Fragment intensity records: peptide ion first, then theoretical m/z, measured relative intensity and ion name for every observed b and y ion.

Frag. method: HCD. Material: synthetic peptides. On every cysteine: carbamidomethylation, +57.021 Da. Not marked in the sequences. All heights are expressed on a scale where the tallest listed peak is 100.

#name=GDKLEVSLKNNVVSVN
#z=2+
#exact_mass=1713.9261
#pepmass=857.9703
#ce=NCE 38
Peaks
133.061 | 100 [y1]
232.129 | 34 [y2]
301.151 | 33 [b3]
414.235 | 77 [b4]
543.277 | 64 [b5]
599.825 | 16 [b11++]
642.346 | 70 [b6]
729.378 | 19 [b7]
842.462 | 30 [b8]
1198.643 | 20 [b11]
//

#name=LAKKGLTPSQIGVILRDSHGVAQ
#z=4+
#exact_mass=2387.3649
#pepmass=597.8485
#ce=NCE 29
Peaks
147.076 | 100 [y1]
185.128 | 21 [b2]
218.114 | 52 [y2]
313.223 | 2 [b3]
317.182 | 2 [y3]
356.739 | 14 [b7++]
374.203 | 5 [y4]
405.266 | 5 [b8++]
441.318 | 4 [b4]
448.782 | 14 [b9++]
498.340 | 3 [b5]
512.811 | 34 [b10++]
548.299 | 9 [y10++]
559.641 | 70 [y16+++]
569.353 | 17 [b11++]
611.424 | 9 [b6]
626.344 | 92 [y12++]
647.398 | 3 [b13++]
672.397 | 9 [b19+++]
682.886 | 62 [y13++]
691.404 | 30 [b20+++]
692.724 | 5 [y20+++]
712.472 | 40 [b7]
713.321 | 4 [y7]
724.427 | 22 [b21+++]
735.422 | 16 [y21+++]
746.915 | 24 [y14++]
748.106 | 13 [b22+++]
759.101 | 9 [y22+++]
790.431 | 30 [y15++]
838.958 | 38 [y16++]
869.422 | 6 [y8]
896.556 | 5 [b9]
982.506 | 7 [y9]
1024.615 | 8 [b10]
1095.591 | 4 [y10]
1251.680 | 6 [y12]
//

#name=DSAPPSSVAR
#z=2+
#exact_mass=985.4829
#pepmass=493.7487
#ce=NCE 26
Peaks
175.119 | 1 [y1]
203.066 | 3 [b2]
274.103 | 2 [b3]
308.674 | 2 [y6++]
357.201 | 100 [y7++]
371.156 | 1 [b4]
392.719 | 7 [y8++]
432.257 | 1 [y4]
436.235 | 1 [y9++]
519.289 | 1 [y5]
616.341 | 14 [y6]
713.394 | 33 [y7]
784.431 | 3 [y8]
//

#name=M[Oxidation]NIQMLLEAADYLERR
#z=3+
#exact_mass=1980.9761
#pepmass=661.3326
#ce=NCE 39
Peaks
166.114 | 14 [y2++]
175.119 | 77 [y1]
262.086 | 100 [b2]
287.177 | 2 [y4++]
331.220 | 38 [y2]
368.709 | 87 [y5++]
375.170 | 61 [b3]
426.222 | 6 [y6++]
460.263 | 5 [y3]
461.741 | 5 [y7++]
497.259 | 47 [y8++]
503.228 | 4 [b4]
561.781 | 20 [y9++]
573.347 | 4 [y4]
618.323 | 45 [y10++]
674.865 | 52 [y11++]
736.410 | 54 [y5]
740.385 | 66 [y12++]
804.414 | 57 [y13++]
851.437 | 5 [y6]
860.956 | 24 [y14++]
917.978 | 8 [y15++]
922.474 | 7 [y7]
993.511 | 11 [y8]
1122.554 | 9 [y9]
1235.638 | 7 [y10]
1348.722 | 4 [y11]
1479.762 | 1 [y12]
//

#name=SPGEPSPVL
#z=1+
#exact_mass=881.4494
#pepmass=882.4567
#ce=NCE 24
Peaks
185.092 | 1 [b2]
328.223 | 19 [y3]
371.156 | 11 [b4]
415.255 | 2 [y4]
468.209 | 4 [b5]
512.308 | 100 [y5]
555.241 | 35 [b6]
641.350 | 2 [y6]
652.294 | 1 [b7]
698.372 | 10 [y7]
751.362 | 39 [b8]
795.425 | 6 [y8]
//

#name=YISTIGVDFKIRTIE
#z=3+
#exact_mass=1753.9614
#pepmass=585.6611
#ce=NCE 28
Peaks
148.060 | 1 [y1]
261.145 | 1 [y2]
277.155 | 11 [b2]
364.187 | 1 [b3]
380.240 | 1 [y6++]
453.774 | 3 [y7++]
465.234 | 1 [b4]
511.287 | 1 [y8++]
518.293 | 2 [y4]
560.822 | 1 [y9++]
589.332 | 9 [y10++]
631.377 | 2 [y5]
645.874 | 7 [y11++]
696.398 | 6 [y12++]
697.396 | 1 [b12++]
739.914 | 100 [y13++]
759.472 | 1 [y6]
796.456 | 8 [y14++]
906.541 | 2 [y7]
1021.568 | 3 [y8]
1120.636 | 1 [y9]
1177.658 | 2 [y10]
1290.742 | 1 [y11]
//

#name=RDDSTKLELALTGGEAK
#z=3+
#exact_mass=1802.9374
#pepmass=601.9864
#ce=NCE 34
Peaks
147.113 | 29 [y1]
218.150 | 47 [y2]
272.135 | 3 [b2]
347.193 | 3 [y3]
352.172 | 2 [b6++]
387.162 | 28 [b3]
404.214 | 11 [y4]
408.714 | 39 [b7++]
461.235 | 43 [y5]
473.235 | 47 [b8++]
474.194 | 9 [b4]
529.777 | 20 [b9++]
562.283 | 79 [y6]
565.296 | 17 [b10++]
575.242 | 68 [b5]
621.838 | 10 [b11++]
675.367 | 78 [y7]
703.337 | 71 [b6]
729.383 | 3 [b14++]
746.404 | 100 [y8]
816.421 | 16 [b7]
859.488 | 58 [y9]
945.464 | 18 [b8]
988.531 | 44 [y10]
1058.548 | 4 [b9]
1101.615 | 14 [y11]
1129.585 | 3 [b10]
//